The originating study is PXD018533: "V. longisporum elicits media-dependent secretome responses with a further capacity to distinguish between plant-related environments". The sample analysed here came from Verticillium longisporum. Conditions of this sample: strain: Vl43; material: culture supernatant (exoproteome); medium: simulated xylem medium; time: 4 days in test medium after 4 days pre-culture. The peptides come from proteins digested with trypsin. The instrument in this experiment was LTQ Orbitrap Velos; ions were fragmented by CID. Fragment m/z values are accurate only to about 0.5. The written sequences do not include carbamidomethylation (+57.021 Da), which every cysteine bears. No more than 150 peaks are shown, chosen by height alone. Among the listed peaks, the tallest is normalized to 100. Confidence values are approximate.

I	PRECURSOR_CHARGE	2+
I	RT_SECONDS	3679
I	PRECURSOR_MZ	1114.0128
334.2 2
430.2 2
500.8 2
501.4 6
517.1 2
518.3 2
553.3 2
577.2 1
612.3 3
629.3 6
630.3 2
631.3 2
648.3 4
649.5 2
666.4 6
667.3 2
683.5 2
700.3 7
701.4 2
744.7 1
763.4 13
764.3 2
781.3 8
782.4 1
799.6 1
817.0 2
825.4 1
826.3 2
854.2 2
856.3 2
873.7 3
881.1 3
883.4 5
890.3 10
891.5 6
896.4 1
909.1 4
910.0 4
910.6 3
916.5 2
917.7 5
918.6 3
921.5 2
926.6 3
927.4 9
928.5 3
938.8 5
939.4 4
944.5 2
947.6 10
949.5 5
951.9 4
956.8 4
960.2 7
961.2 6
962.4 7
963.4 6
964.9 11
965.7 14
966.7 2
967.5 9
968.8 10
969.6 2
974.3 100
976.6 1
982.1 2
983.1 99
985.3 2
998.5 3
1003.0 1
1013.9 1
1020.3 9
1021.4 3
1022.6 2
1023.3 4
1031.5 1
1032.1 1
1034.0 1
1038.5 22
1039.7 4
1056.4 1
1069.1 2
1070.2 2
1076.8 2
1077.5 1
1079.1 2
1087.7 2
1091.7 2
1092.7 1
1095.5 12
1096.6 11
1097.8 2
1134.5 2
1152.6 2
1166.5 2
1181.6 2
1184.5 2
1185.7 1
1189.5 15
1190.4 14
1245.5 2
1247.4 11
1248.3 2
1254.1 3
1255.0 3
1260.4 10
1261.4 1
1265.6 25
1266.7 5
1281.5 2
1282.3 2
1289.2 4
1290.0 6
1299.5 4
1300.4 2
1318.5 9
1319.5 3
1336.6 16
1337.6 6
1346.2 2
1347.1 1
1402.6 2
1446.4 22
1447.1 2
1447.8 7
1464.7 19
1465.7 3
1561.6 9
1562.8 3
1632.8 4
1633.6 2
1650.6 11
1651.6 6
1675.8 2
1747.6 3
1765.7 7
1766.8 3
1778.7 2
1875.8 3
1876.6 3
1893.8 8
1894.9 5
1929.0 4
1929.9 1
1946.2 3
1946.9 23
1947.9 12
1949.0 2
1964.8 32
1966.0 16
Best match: EHQGTIDWAGGLAQWDQAPF
Confidence: firm, 99%
Precursor mass error: -0.9 ppm; Intensity explained: 66%; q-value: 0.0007; Measured neutral mass: 2226.011 Da; Cleavage: one end was not made by the enzyme; Order not fixed by the main ion series: E1-T5, G11-L12, P19-F20
Fragment ions:
b5 553.3
b6-H2O 648.3
b6-H2O isotope 649.5
b6 666.4
b6 isotope 667.3
y6 or b7-H2O 763.4
b7 781.3
b7 isotope 782.4
a8 939.4
b17++ 947.6
b8-H2O 949.5
y8 962.4
y8 isotope 963.4
b8 967.5
b18-H2O++ or b18-NH3++ 974.3
b18++ 983.1
b9-H2O 1020.3
b9 1038.5
b9 isotope 1039.7
b10 1095.5
b10 isotope 1096.6
b11-H2O 1134.5
y11 1189.5
b12-H2O 1247.4
b12-H2O isotope 1248.3
y12 1260.4
y12 isotope 1261.4
b12 1265.6
b12 isotope 1266.7
b13-H2O 1318.5
b13 1336.6
b13 isotope 1337.6
y13 or b14-H2O 1446.4
b14-NH3 1447.8
b14 1464.7
b14 isotope 1465.7
y14 1561.6
b15-H2O 1632.8
b15 1650.6
b15 isotope 1651.6
b16 1765.7
b16 isotope 1766.8
b17-H2O 1875.8
b17 1893.8
b17 isotope 1894.9
b18-H2O 1946.9
b18 1964.8
b18 isotope 1966.0